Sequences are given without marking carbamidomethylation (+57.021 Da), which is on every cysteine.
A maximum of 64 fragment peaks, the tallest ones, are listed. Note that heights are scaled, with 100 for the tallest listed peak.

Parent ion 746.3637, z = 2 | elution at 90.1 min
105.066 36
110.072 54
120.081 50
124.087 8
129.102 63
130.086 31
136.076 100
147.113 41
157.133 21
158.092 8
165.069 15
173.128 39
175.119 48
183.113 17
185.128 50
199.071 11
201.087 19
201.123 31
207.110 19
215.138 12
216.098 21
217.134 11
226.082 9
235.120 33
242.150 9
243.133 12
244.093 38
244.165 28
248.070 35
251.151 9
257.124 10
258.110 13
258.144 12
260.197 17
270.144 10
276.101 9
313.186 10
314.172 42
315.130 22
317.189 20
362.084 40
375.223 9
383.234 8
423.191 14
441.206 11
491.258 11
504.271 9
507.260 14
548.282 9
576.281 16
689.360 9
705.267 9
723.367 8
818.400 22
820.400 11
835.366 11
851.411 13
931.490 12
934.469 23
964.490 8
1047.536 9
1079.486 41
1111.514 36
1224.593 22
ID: IAEVPFSEDEVEK (very strong)
Modifications: none
Chemical formula: C66H102N14O25
Calculated monoisotopic mass: 1490.7141 Da
Explained intensity: 27%
Backbone bonds with an ion: 6 of 12
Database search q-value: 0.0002
Species: Schistosoma mansoni
Neutral mass: 1490.713 Da
Interpreted peaks:
105.066 36 ?
110.072 54 ?
120.081 50 immonium F
124.087 8 ?
129.102 63 y1-H2O
130.086 31 y1-NH3
136.076 100 ?
147.113 41 y1
157.133 21 a2
158.092 8 ?
165.069 15 ?
173.128 39 ?
175.119 48 ?
183.113 17 ?
185.128 50 b2
199.071 11 ?
201.087 19 ?
201.123 31 ?
207.110 19 ?
215.138 12 ?
216.098 21 ?
217.134 11 ?
226.082 9 ?
235.120 33 ?
242.150 9 ?
243.133 12 ?
244.093 38 ?
244.165 28 ?
248.070 35 ?
251.151 9 ?
257.124 10 ?
258.110 13 ?
258.144 12 y2-H2O
260.197 17 ?
270.144 10 ?
276.101 9 ?
313.186 10 ?
314.172 42 b3
315.130 22 ?
317.189 20 ?
362.084 40 ?
375.223 9 y3
383.234 8 ?
423.191 14 ?
441.206 11 ?
491.258 11 ?
504.271 9 ?
507.260 14 ?
548.282 9 ?
576.281 16 ?
689.360 9 ?
705.267 9 internal-PFSEDE
723.367 8 ?
818.400 22 ?
820.400 11 ?
835.366 11 y7
851.411 13 ?
931.490 12 ?
934.469 23 ?
964.490 8 ?
1047.536 9 ?
1079.486 41 y9
1111.514 36 ?
1224.593 22 ?

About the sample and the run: Species: Schistosoma mansoni. Sample conditions: material: male head; time: adult, 45 days after mouse infection; sex: male. For digestion, trypsin was used.